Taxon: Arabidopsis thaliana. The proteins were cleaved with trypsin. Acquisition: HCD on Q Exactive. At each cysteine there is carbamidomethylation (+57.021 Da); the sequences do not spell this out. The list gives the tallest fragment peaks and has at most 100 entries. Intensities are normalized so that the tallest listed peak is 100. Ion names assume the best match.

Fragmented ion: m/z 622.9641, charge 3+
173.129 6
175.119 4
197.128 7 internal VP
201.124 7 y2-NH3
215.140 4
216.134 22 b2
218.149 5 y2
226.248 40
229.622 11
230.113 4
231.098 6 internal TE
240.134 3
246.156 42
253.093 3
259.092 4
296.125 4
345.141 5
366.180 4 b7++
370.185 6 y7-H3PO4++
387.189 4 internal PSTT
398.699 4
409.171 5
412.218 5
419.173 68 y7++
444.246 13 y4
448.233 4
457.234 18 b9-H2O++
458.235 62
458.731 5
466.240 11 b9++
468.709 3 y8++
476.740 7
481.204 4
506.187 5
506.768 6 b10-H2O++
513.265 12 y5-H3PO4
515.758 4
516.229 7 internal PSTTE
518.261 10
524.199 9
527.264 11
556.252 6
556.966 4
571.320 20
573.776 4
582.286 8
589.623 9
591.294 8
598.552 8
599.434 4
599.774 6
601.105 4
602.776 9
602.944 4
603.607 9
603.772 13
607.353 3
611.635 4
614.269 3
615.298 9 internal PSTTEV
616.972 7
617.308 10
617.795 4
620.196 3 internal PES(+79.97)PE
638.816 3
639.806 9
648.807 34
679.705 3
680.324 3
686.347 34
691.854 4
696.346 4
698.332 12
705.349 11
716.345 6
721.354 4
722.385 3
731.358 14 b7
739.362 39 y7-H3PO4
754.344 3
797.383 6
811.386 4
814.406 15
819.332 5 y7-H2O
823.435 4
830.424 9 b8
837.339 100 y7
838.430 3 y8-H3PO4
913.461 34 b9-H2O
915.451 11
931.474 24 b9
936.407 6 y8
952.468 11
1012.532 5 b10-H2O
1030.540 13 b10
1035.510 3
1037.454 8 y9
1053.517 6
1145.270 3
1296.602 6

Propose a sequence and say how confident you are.
SKPSTTEVTVPES(+79.97)PEAK (prob. 0.99)

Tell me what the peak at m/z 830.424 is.
m/z 830.424, ion b8, the first 8 residues (SKPSTTEV), charge 1+.

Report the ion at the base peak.
Ion: y7. m/z: 837.339. Corresponds to the last 7 residues (PESPEAK), charge 1+.

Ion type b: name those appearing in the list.
b2, b7, b8, b9 and b10.

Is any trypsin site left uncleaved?
There are none.